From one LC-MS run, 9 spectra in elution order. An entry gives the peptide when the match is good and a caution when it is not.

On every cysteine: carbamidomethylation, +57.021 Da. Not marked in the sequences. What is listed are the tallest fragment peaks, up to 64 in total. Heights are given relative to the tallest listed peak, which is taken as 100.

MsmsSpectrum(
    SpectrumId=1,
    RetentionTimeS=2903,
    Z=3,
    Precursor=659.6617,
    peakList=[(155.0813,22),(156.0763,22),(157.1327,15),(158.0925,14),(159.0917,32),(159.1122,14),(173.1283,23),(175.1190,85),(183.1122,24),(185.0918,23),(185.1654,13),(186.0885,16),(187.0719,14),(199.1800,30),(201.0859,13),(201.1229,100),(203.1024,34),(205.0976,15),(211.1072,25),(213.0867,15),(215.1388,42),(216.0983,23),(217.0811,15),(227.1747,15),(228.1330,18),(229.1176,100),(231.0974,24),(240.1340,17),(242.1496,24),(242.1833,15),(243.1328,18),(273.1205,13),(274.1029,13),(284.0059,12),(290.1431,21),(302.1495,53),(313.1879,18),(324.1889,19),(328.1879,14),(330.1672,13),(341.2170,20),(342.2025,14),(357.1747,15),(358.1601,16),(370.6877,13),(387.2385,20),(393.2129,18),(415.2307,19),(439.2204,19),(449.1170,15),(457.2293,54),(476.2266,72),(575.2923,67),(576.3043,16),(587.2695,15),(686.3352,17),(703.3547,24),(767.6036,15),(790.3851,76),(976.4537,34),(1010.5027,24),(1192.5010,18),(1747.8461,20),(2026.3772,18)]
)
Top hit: LEKPGFLSEGESQVWDR - 0.99
Modified residues: none
Precursor error: -0.3 ppm
Bonds covered: 9 of 16
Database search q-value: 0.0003
Source protein: Altered inheritance of mitochondria protein 1 (MMYC01_201831, A0A175WG09)
Observed mass: 1975.963 Da
Residues the ladder does not order: L1-E2, K3-L7, S8-E9, G10-E11
Matched peaks: y(1)-NH3 (158.0925); imm. W (159.0917); y(1) (175.1190); a(2) (215.1388); b(2) (243.1328); y(2)-NH3 (273.1205); SEG internal (274.1029); y(2) (290.1431); PGF internal (302.1495); LSE internal (330.1672); PGFL internal (415.2307); y(3) (476.2266); y(4) (575.2923); y(5)-NH3 (686.3352); y(5) (703.3547); y(6) (790.3851); y(8) (976.4537); y(10) (1192.5010)

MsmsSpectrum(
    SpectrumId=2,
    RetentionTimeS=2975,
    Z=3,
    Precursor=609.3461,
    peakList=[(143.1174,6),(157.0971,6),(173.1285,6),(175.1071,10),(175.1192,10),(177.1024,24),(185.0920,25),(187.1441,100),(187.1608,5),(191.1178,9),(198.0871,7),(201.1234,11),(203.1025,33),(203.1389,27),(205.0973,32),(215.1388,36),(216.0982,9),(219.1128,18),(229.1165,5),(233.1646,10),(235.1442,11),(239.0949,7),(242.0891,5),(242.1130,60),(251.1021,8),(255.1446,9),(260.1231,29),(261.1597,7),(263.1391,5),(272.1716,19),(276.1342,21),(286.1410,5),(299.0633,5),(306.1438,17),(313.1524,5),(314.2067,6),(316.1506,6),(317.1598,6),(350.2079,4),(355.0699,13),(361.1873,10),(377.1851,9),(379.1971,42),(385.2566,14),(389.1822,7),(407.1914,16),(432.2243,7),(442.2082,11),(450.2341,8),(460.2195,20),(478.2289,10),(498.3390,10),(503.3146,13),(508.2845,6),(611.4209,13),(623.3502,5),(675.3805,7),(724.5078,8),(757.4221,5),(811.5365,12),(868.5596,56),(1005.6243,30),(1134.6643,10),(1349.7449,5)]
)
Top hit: TLVYSQEHGSILIIPR - 0.99
Modified residues: none
Precursor error: +3.7 ppm
Bonds covered: 13 of 15
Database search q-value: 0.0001
Source protein: Phenol 2-monooxygenase (MMYC01_205032, A0A175W2Y1)
Observed mass: 1825.016 Da
Residues the ladder does not order: T1-L2, S5-Q6
Matched peaks: y(1) (175.1192); a(2) (187.1441); b(2) (215.1388); y(2)-NH3 (255.1446); y(2) (272.1716); b(3) (314.2067); y(3) (385.2566); VYSQ internal (478.2289); y(4) (498.3390); y(9)++ (503.3146); y(5) (611.4209); y(11)-NH3++ (623.3502); y(12)++ (675.3805); y(6) (724.5078); y(7) (811.5365); y(8) (868.5596); y(9) (1005.6243); y(10) (1134.6643); y(12) (1349.7449)

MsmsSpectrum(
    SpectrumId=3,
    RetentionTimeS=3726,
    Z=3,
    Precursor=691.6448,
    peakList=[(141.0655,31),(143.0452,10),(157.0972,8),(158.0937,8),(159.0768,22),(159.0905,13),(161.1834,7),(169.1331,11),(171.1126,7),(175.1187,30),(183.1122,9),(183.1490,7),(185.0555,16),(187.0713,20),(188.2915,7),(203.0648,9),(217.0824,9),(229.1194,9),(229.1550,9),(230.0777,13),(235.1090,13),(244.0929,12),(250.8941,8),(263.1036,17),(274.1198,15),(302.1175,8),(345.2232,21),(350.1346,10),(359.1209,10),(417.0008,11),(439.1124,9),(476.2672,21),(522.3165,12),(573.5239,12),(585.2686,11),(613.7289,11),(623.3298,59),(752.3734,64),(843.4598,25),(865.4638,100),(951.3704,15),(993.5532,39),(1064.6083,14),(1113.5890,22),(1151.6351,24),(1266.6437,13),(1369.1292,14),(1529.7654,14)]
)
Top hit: ADDNEDFDSAKLEFMGLR - 0.99
Modified residues: none
Precursor error: -1.5 ppm
Bonds covered: 11 of 17
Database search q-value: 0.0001
Source protein: Mannose-1-phosphate guanyltransferase (MMYC01_204006, A0A175W5R0)
Observed mass: 2071.913 Da
Residues the ladder does not order: A1-D2, D3-F7, G16-L17
Matched peaks: y(1)-NH3 (158.0937); a(2) (159.0768); GL internal (171.1126); y(1) (175.1187); DS-H2O internal (185.0555); b(2) (187.0713); DS internal (203.0648); DN internal (230.0777); DF-CO internal (235.1090); NE internal (244.0929); DF internal (263.1036); y(3) (345.2232); FDS internal (350.1346); DNE internal (359.1209); y(4) (476.2672); y(5) (623.3298); y(6) (752.3734); y(7) (865.4638); y(8) (993.5532); y(9) (1064.6083); y(10) (1151.6351); y(11) (1266.6437)

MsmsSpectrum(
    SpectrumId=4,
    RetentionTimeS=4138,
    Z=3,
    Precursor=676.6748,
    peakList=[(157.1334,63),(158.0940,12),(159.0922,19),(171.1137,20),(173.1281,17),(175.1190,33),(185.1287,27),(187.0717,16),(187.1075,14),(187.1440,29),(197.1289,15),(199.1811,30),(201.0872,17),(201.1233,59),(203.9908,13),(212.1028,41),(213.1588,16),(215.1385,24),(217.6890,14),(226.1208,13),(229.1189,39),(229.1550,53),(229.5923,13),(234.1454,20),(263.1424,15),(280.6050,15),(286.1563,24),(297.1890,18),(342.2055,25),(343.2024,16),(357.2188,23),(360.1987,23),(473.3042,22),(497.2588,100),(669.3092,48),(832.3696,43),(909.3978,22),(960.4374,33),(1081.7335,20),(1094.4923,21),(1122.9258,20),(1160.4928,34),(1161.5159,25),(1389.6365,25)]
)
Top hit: AIQTLLDLAEQYGDHANR - 0.90
Modified residues: none
Precursor error: -2.3 ppm
Bonds covered: 7 of 17
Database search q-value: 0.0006
Source protein: Uncharacterized protein (MMYC01_204742, A0A175W7J6)
Observed mass: 2027.003 Da
Residues the ladder does not order: A1-I2, Q3-E10, G13-D14, A16-N17
Matched peaks: a(2) (157.1334); y(1)-NH3 (158.0940); y(1) (175.1190); b(2) (185.1287); LLD internal (342.2055); y(3) (360.1987); y(4) (497.2588); y(6) (669.3092); y(7) (832.3696); y(8) (960.4374)

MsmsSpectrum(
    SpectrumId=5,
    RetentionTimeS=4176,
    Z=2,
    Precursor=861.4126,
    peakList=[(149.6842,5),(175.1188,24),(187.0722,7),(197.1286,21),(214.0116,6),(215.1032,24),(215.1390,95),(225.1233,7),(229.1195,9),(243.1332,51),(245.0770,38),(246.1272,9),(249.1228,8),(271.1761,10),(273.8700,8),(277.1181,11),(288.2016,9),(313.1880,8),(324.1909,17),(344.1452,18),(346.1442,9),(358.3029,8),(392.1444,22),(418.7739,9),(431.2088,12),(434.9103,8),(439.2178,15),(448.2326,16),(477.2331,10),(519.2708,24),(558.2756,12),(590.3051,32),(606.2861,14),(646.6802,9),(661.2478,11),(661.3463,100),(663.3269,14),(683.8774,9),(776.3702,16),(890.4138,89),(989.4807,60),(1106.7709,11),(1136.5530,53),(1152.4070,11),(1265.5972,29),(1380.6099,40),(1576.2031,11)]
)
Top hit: EIVDEFVNDAAACIR - 0.99
Modified residues: only the fixed ones
Precursor error: +0.9 ppm
Bonds covered: 13 of 14
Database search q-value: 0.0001
Source protein: Putative nitronate monooxygenase (MMYC01_201525, A0A175W525)
Observed mass: 1720.811 Da
Residues the ladder does not order: E1-I2
Matched peaks: y(1) (175.1188); DA internal (187.0722); VD internal (215.1032); a(2) (215.1390); b(2)-H2O (225.1233); b(2) (243.1332); DE internal (245.0770); EF-CO internal (249.1228); y(2)-NH3 (271.1761); EF internal (277.1181); y(2) (288.2016); b(3)-H2O (324.1909); VDE internal (344.1452); DEF internal (392.1444); y(3)-NH3 (431.2088); b(4)-H2O (439.2178); y(3) (448.2326); y(4) (519.2708); y(5) (590.3051); y(6) (661.3463); y(7) (776.3702); y(8) (890.4138); y(9) (989.4807); y(10) (1136.5530); y(11) (1265.5972); y(12) (1380.6099)

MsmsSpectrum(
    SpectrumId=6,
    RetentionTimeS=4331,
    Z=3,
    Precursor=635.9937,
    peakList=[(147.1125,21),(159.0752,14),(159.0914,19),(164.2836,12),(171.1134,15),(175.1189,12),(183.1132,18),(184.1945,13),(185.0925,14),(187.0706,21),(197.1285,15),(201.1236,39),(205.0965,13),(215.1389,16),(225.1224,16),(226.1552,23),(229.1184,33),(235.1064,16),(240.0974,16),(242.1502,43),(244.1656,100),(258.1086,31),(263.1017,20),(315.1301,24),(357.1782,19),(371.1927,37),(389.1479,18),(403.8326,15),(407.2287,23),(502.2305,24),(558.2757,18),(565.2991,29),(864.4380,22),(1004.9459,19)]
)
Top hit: IQEMGEQLLDLAGTYPK - 0.99
Modified residues: none
Precursor error: +2.0 ppm
Bonds covered: 8 of 16
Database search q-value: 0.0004
Source protein: Uncharacterized protein (MMYC01_209694, A0A175VT98)
Observed mass: 1904.959 Da
Residues the ladder does not order: I1-Q2, G5-L9, D10-A12, G13-T14
Matched peaks: y(1) (147.1125); GT internal (159.0752); GE internal (187.0706); LD-CO internal (201.1236); b(2)-NH3 (225.1224); y(2)-H2O (226.1552); LD internal (229.1184); QE-H2O internal (240.0974); b(2) (242.1502); y(2) (244.1656); QE internal (258.1086); GEQ internal (315.1301); DLAG internal (357.1782); b(3) (371.1927); QEM internal (389.1479); y(3) (407.2287); b(4) (502.2305); y(5) (565.2991); y(8) (864.4380)

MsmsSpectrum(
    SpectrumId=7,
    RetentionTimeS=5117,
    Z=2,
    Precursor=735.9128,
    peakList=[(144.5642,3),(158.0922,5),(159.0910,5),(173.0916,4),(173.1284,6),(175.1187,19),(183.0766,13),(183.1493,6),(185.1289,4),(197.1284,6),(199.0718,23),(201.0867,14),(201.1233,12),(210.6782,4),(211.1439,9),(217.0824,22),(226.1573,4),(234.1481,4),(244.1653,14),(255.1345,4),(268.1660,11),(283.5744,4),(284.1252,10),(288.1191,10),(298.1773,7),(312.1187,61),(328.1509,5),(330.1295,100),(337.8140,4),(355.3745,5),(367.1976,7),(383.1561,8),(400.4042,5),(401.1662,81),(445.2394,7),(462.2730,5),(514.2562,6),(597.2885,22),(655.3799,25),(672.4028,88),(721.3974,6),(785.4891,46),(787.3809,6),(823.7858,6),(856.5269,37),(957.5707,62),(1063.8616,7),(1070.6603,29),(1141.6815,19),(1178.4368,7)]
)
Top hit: [Acetyl]-ASEALTAIPLSSLR - 0.99
Modified residues: acetylation on the N-terminus
Precursor error: +1.4 ppm
Bonds covered: 9 of 13
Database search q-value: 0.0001
Source protein: Phosphoribosylaminoimidazole-succinocarboxamide synthase (MMYC01_200853, A0A175WG07)
Observed mass: 1469.811 Da
Residues the ladder does not order: A1-S2, P9-L10, S11-L13
Matched peaks: y(1)-NH3 (158.0922); a(2) (173.0916); LS-CO internal (173.1284); y(1) (175.1187); b(2)-H2O (183.0766); IP-CO internal (183.1493); AL internal (185.1289); SE-H2O internal (199.0718); b(2) (201.0867); LS internal (201.1233); IP internal (211.1439); SE internal (217.0824); SEA internal (288.1191); PLS internal (298.1773); b(3)-H2O (312.1187); b(3) (330.1295); b(4)-H2O (383.1561); b(4) (401.1662); y(4)-NH3 (445.2394); y(4) (462.2730); b(5) (514.2562); b(6)-H2O (597.2885); y(6)-NH3 (655.3799); y(6) (672.4028); y(7) (785.4891); y(8) (856.5269); y(9) (957.5707); y(10) (1070.6603); y(11) (1141.6815)

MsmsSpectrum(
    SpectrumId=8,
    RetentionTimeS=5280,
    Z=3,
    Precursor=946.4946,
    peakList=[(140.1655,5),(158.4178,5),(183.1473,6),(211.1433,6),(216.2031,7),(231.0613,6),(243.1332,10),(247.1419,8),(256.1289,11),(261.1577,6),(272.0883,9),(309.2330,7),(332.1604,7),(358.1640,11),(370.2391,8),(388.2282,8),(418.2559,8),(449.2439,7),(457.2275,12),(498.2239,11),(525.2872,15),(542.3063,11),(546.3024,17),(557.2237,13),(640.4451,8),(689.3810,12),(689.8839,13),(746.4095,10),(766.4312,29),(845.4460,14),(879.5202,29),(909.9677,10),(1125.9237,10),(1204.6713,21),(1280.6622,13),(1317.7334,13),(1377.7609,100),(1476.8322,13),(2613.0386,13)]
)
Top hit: GSNTGELVLEDVFVPSSNILGALHGGVR - 0.60
Observed mass: 2836.462 Da
Matched peaks: y(4) (388.2282); VLED internal (457.2275); y(5) (525.2872); y(14)++ (689.3810); y(14)++ isotope (689.8839); y(8) (766.4312); y(9) (879.5202); y(14) (1377.7609); y(15) (1476.8322)

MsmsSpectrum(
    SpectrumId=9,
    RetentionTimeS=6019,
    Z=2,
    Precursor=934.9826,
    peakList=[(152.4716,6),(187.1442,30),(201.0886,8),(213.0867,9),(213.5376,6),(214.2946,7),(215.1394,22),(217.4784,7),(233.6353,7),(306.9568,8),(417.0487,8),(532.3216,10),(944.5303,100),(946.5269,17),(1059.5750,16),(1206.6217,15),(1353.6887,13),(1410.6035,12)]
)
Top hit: TLAETFFDPFNALLNR - 0.90
Modified residues: none
Precursor error: +2.0 ppm
Bonds covered: 5 of 15
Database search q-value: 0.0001
Source protein: Protein RTA1 (MMYC01_202632, A0A175WEV0)
Observed mass: 1867.951 Da
Residues the ladder does not order: T1-L2, A3-T5, P9-R16
Matched peaks: a(2) (187.1442); AE internal (201.0886); DP internal (213.0867); b(2) (215.1394); y(8) (944.5303); y(9) (1059.5750); y(10) (1206.6217); y(11) (1353.6887)

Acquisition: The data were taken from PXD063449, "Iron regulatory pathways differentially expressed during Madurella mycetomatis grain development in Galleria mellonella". Species of origin: Madurella mycetomatis. Mycelia grown 7 days in iron-deplete medium, ground in liquid nitrogen, SDS lysis, FASP tryptic digest; 250 ng peptides on Dionex RSLCnano with Q Exactive, 2 h 13 min gradient, Top15 DDA; Proteome Discoverer search. Sample details: strain: MM55; material: mycelia; treatment: iron limitation; time: 7 days; medium: iron-deplete yeast nitrogen base with glucose and glutamine, pH 6.5; extract: SDS lysate, FASP tryptic digest. Digestion protease: trypsin. Instrument used: Q Exactive. Fragmentation used: HCD.